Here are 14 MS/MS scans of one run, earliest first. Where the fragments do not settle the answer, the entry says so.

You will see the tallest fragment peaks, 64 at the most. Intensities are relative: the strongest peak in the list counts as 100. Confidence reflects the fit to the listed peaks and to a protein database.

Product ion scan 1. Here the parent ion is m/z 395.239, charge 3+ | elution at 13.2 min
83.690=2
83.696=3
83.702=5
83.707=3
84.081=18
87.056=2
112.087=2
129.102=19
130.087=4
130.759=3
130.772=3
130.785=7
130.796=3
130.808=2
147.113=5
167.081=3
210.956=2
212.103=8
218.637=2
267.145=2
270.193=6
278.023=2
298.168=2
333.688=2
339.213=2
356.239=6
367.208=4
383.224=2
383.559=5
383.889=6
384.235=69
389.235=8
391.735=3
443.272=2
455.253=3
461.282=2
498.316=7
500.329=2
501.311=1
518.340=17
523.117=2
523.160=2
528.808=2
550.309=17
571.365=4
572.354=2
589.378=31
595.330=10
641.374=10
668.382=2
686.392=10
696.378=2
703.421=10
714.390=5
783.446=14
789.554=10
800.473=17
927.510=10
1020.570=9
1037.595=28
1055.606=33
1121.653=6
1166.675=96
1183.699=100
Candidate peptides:
* RLNPNASRKK (0.99)
Bond coverage: 7 of 9 | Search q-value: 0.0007 | Organism: Homo sapiens | Order taken from the database: R1-L2, S7-R8
Fragment matches: Imm-K-NH3 at 84.081 | Imm-N at 87.056 | Imm-R-NH3 at 112.087 | y(1)-H2O at 129.102 | y(1)-NH3 at 130.087 | y(1) at 147.113 | b(2) at 270.193 | b(5)++ at 298.168 | b(6)++ at 333.688 | a(3) at 356.239 | b(3)-NH3 at 367.208 | b(3) at 384.235 | precursor-H2O+++ at 389.235 | y(7)-H2O++ at 391.735 | internal-ASRK at 443.272 | b(8)++ at 455.253 | y(4)-H2O at 500.329 | y(4)-NH3 at 501.311 | y(4) at 518.340 | y(5)-H2O at 571.365 | y(5)-NH3 at 572.354 | y(5) at 589.378 | b(5) at 595.330 | y(6)-NH3 at 686.392 | y(6) at 703.421 | y(7)-NH3 at 783.446 | y(7) at 800.473 | b(9)-NH3 at 1020.570 | b(9) at 1037.595 | precursor at 1183.699

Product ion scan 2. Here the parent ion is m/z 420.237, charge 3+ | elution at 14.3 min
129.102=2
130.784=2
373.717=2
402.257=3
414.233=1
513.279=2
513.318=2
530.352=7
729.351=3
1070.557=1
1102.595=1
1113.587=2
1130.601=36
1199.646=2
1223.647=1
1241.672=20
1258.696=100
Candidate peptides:
* RLNESEARRK (0.90)
Bond coverage: 3 of 9 | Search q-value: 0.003 | Organism: Homo sapiens | Order taken from the database: L2-E4, S5-E6, A7-K10
Fragment matches: y(1)-H2O at 129.102 | y(6)++ at 373.717 | precursor-H2O+++ at 414.233 | b(4) at 513.279 | y(4) at 530.352 | b(6) at 729.351 | y(9) at 1102.595 | precursor at 1258.696

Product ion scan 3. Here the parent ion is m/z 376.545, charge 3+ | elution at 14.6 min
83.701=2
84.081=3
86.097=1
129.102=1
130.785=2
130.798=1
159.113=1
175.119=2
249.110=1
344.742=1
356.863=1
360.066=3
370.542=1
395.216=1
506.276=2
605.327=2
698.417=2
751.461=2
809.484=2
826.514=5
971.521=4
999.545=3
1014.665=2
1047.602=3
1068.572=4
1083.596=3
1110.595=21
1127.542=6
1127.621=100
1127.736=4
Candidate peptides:
* RTHARVMTR (0.90)
Bond coverage: 4 of 8 | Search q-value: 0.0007 | Organism: Homo sapiens | Order taken from the database: T2-H3, A4-R5, V6-T8
Fragment matches: y(1) at 175.119 | precursor-H2O+++ at 370.542 | b(3) at 395.216 | y(4) at 506.276 | b(5)-NH3 at 605.327 | y(8) at 971.521 | precursor at 1127.621

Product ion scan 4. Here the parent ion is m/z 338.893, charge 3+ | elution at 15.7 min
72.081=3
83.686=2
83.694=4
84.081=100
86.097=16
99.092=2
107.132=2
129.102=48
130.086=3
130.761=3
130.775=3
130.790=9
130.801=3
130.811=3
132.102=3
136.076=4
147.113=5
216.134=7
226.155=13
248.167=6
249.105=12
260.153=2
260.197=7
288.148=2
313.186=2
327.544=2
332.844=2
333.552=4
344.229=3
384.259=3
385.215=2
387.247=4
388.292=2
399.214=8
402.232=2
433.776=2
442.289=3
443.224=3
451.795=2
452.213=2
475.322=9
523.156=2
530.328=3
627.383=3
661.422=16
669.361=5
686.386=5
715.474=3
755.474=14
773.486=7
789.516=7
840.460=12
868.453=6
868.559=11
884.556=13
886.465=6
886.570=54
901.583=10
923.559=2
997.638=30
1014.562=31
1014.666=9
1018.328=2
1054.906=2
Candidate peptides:
* KPKSVSKKL (0.99)
Bond coverage: 7 of 8 | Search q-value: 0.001 | Organism: Homo sapiens | Order taken from the database: S4-V5
Fragment matches: Imm-V at 72.081 | Imm-K-NH3 at 84.081 | Imm-L/I at 86.097 | y(1) at 132.102 | b(2) at 226.155 | y(2) at 260.197 | internal-PKS at 313.186 | internal-SKK at 344.229 | y(3) at 388.292 | internal-KSVS at 402.232 | b(8)-NH3++ at 433.776 | b(8)++ at 442.289 | y(4) at 475.322 | b(6) at 627.383 | y(6) at 661.422 | b(7) at 755.474 | y(7) at 789.516 | y(8)-H2O at 868.559 | y(8) at 886.570 | precursor at 1014.666

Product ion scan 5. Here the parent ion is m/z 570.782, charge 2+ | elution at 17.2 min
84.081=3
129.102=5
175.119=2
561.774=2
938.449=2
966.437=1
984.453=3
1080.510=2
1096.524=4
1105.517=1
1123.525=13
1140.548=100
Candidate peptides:
* RTYSHGTYR (0.90)
Bond coverage: 2 of 8 | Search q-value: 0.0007 | Organism: Homo sapiens | Order taken from the database: T2-Y8
Fragment matches: y(1) at 175.119 | precursor-H2O++ at 561.774 | a(8) at 938.449 | b(8) at 966.437 | y(8) at 984.453 | precursor at 1140.548

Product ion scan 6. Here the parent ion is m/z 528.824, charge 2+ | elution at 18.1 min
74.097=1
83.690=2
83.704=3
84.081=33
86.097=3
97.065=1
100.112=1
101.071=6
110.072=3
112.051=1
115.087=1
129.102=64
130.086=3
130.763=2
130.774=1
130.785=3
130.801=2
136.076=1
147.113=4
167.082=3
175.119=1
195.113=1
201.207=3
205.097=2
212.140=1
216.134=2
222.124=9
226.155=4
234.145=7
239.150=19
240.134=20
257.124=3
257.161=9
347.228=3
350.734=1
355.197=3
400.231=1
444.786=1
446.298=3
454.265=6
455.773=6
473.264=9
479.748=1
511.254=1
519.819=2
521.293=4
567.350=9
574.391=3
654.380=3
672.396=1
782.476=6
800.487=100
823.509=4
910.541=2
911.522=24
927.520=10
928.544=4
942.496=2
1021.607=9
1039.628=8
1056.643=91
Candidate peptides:
* KQPEKVISK (0.99)
Bond coverage: 7 of 8 | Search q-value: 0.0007 | Organism: Homo sapiens | Order taken from the database: P3-E4
Fragment matches: Imm-K-NH3 at 84.081 | Imm-L/I at 86.097 | Imm-Q at 101.071 | y(1)-H2O at 129.102 | y(1)-NH3 at 130.086 | y(1) at 147.113 | y(2)-H2O at 216.134 | y(2) at 234.145 | b(2)-H2O at 239.150 | b(2)-NH3 at 240.134 | b(2) at 257.161 | y(3) at 347.228 | internal-PEK at 355.197 | y(4) at 446.298 | internal-PEKV at 454.265 | b(8)++ at 455.773 | precursor-H2O++ at 519.819 | internal-PEKVI at 567.350 | y(5) at 574.391 | internal-PEKVIS at 654.380 | y(7)-H2O at 782.476 | y(7) at 800.487 | b(7) at 823.509 | b(8) at 910.541 | y(8)-NH3 at 911.522 | y(8) at 928.544 | precursor at 1056.643

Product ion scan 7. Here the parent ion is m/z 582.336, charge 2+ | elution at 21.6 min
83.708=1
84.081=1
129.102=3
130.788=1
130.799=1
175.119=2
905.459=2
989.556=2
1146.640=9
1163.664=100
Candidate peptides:
* KIYNSRVQR (0.60)
* something else (0.40)
Fragment matches: Imm-K-NH3 at 84.081 | y(1) at 175.119 | y(7)-NH3 at 905.459 | b(8) at 989.556 | precursor at 1163.664

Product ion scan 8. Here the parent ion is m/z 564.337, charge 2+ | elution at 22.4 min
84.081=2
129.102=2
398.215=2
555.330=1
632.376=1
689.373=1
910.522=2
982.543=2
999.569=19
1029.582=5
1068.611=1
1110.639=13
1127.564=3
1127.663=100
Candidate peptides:
* RIEQNIRAK (0.60)
* KQRKNVQNI (0.15)
* something else (0.25)
Fragment matches, taking the likeliest candidate: Imm-K-NH3 at 84.081 | y(1)-H2O at 129.102 | precursor-H2O++ at 555.330 | b(7) at 910.522 | precursor at 1127.663

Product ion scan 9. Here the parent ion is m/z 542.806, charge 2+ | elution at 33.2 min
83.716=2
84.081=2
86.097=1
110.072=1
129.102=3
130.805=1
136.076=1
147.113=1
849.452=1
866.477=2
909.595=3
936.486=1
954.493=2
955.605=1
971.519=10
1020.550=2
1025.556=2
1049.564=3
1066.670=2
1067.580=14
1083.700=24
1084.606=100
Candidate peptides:
* RVMSRVHSL (0.60)
* something else (0.40)
Fragment matches: Imm-L/I at 86.097 | Imm-H at 110.072 | b(7)-NH3 at 849.452 | b(7) at 866.477 | b(8)-NH3 at 936.486 | precursor at 1084.606

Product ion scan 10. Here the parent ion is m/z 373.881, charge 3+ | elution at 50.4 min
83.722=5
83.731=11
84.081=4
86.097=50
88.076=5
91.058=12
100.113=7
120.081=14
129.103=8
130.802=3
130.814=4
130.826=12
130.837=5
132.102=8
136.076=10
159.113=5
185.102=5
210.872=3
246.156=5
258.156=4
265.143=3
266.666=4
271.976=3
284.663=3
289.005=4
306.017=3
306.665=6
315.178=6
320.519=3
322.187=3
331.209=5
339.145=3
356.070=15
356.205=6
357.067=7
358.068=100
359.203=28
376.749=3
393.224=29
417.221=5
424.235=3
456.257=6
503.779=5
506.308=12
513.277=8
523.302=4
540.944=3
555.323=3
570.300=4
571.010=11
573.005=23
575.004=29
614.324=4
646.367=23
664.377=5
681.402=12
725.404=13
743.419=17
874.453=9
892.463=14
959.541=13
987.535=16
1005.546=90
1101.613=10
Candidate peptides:
* RTTPGTLARF (0.99)
Bond coverage: 7 of 9 | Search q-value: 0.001 | Organism: Homo sapiens | Order taken from the database: R1-T2, R9-F10
Fragment matches: Imm-L/I at 86.097 | Imm-F at 120.081 | b(2) at 258.156 | y(2) at 322.187 | a(3) at 331.209 | b(3) at 359.203 | y(3) at 393.224 | b(4) at 456.257 | y(4) at 506.308 | b(5) at 513.277 | b(6) at 614.324 | y(6)-H2O at 646.367 | y(6) at 664.377 | y(7)-H2O at 743.419

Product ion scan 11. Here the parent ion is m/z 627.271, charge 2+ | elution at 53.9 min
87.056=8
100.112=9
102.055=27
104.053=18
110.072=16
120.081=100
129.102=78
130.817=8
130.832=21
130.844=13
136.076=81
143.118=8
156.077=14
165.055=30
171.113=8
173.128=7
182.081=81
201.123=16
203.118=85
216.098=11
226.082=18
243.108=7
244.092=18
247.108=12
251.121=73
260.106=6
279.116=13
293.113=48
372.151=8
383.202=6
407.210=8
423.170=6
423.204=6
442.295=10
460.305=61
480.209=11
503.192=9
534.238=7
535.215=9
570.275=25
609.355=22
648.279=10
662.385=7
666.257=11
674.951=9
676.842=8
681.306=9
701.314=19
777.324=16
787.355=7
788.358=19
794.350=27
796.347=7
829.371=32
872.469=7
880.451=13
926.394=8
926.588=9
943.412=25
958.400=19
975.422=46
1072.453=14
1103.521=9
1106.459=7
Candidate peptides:
* FMKYMQNEY (0.99)
Bond coverage: 8 of 8 | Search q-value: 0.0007 | Organism: Homo sapiens | Order taken from the database: none
Fragment matches: Imm-N at 87.056 | Imm-E at 102.055 | Imm-M at 104.053 | Imm-F at 120.081 | Imm-Y at 136.076 | y(1) at 182.081 | internal-NE-CO at 216.098 | internal-NE-H2O at 226.082 | internal-QN at 243.108 | internal-NE at 244.092 | a(2) at 251.121 | internal-MQ at 260.106 | b(2) at 279.116 | y(2)-H2O at 293.113 | internal-QNE at 372.151 | b(3) at 407.210 | internal-YMQ at 423.170 | internal-MKY at 423.204 | internal-MQNE at 503.192 | y(4)-H2O at 535.215 | b(4) at 570.275 | y(5)-H2O at 666.257 | b(5) at 701.314 | b(6) at 829.371 | b(7)-NH3 at 926.394 | b(7) at 943.412 | y(7)-NH3 at 958.400 | y(7) at 975.422 | b(8) at 1072.453 | y(8) at 1106.459

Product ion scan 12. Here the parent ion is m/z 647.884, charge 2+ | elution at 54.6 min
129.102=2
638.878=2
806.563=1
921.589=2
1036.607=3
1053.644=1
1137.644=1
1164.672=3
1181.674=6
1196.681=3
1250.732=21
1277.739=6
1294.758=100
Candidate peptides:
* TPRLPQRNLSL (0.60)
* something else (0.40)
Fragment matches: precursor-H2O++ at 638.878 | precursor at 1294.758

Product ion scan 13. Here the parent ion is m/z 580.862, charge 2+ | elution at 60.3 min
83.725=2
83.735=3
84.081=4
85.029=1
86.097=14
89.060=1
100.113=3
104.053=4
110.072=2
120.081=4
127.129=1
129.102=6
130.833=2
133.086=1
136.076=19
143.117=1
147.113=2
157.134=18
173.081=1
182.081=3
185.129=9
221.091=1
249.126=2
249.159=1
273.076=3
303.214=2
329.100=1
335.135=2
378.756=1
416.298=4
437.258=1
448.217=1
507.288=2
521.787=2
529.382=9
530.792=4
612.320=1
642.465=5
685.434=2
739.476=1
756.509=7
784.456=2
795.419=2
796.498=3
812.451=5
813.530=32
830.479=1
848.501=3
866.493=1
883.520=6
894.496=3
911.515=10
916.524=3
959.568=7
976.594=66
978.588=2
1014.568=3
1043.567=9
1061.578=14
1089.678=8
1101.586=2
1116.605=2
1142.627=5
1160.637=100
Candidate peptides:
* ALYGNLILRK (0.99)
Bond coverage: 9 of 9 | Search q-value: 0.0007 | Organism: Homo sapiens | Order taken from the database: none
Fragment matches: Imm-K-NH3 at 84.081 | Imm-L/I at 86.097 | y(1)-H2O at 129.102 | Imm-Y at 136.076 | y(1) at 147.113 | a(2) at 157.134 | b(2) at 185.129 | internal-YG at 221.091 | y(2) at 303.214 | internal-YGN at 335.135 | y(6)++ at 378.756 | y(3) at 416.298 | internal-LYGN at 448.217 | y(4) at 529.382 | y(5) at 642.465 | y(6)-NH3 at 739.476 | y(6) at 756.509 | y(7)-NH3 at 796.498 | y(7) at 813.530 | y(8)-NH3 at 959.568 | y(8) at 976.594 | y(9) at 1089.678

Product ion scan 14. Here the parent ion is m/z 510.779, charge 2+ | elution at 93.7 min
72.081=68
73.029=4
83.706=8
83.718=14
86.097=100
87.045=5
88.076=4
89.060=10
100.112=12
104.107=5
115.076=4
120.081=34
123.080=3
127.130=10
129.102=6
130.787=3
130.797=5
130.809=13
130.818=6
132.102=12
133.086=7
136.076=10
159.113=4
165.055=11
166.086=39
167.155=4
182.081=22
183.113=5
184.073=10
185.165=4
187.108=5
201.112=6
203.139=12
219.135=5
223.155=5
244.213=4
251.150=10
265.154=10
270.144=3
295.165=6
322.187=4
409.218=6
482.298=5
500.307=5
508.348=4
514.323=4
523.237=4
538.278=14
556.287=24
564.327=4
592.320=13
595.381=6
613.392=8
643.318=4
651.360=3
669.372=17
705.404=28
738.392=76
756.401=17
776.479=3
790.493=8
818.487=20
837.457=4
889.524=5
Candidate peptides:
* HIASFLSVF (0.99)
Bond coverage: 7 of 8 | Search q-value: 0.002 | Organism: Homo sapiens | Order taken from the database: H1-I2
Fragment matches: Imm-V at 72.081 | Imm-L/I at 86.097 | Imm-F at 120.081 | internal-SV-CO at 159.113 | y(1) at 166.086 | internal-SV at 187.108 | a(2) at 223.155 | b(2) at 251.150 | y(2) at 265.154 | b(3) at 322.187 | b(4) at 409.218 | b(5)-H2O at 538.278 | b(5) at 556.287 | b(6)-H2O at 651.360 | b(6) at 669.372 | b(7)-H2O at 738.392 | b(7) at 756.401 | b(8)-H2O at 837.457

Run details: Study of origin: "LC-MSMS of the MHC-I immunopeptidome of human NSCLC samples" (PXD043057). The sample under study is from Homo sapiens. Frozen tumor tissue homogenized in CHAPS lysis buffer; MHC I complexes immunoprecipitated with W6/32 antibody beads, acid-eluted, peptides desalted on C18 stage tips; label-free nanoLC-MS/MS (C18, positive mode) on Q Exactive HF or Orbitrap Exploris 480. Sample details: material: lung tumor tissue; clinical group: non-small cell lung carcinoma; extract: MHC class I immunoprecipitation (W6/32), eluted peptides. The workflow contained no protease digestion step.